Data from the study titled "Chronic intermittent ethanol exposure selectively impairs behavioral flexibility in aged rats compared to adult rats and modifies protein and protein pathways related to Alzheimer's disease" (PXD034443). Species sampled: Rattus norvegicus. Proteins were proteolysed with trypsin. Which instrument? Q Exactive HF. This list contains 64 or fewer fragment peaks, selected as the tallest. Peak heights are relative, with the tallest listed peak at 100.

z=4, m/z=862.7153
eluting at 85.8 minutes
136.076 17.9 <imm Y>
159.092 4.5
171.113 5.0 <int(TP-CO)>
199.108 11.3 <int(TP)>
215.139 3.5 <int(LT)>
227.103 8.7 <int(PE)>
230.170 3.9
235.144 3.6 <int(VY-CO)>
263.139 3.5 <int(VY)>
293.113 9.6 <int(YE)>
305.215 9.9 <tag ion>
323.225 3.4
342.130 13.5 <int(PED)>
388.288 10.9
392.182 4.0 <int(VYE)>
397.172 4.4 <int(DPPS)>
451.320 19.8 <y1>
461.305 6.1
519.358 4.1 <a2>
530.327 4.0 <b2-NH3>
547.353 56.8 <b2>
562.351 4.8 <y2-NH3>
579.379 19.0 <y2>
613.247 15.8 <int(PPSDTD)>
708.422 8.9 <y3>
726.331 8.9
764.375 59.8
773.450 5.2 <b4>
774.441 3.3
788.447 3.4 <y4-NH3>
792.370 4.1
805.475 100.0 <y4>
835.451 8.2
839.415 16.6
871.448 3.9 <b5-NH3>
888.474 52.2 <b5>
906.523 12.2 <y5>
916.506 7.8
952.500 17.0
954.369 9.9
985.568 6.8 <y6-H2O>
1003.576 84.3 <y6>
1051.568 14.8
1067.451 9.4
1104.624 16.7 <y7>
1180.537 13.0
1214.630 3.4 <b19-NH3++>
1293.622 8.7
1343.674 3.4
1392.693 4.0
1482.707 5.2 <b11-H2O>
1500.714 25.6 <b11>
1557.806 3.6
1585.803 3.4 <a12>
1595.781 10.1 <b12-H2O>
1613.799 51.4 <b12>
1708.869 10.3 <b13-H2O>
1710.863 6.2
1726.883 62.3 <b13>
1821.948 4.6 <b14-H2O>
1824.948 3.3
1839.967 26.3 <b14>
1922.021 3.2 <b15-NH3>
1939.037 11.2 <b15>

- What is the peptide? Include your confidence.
  1) NK[TMTpro]PEDPPSDTDILIVYELTPTPEQK[TMTpro]	confident

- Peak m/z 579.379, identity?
  Peak at m/z 579.379, assigned y2: the last 2 residues (QK), charge 1+.

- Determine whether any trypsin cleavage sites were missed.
  Zero.

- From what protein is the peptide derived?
  E3 SUMO-protein ligase RanBP2 (Ranbp2, A0A8I5YC36), residues 2519 to 2543.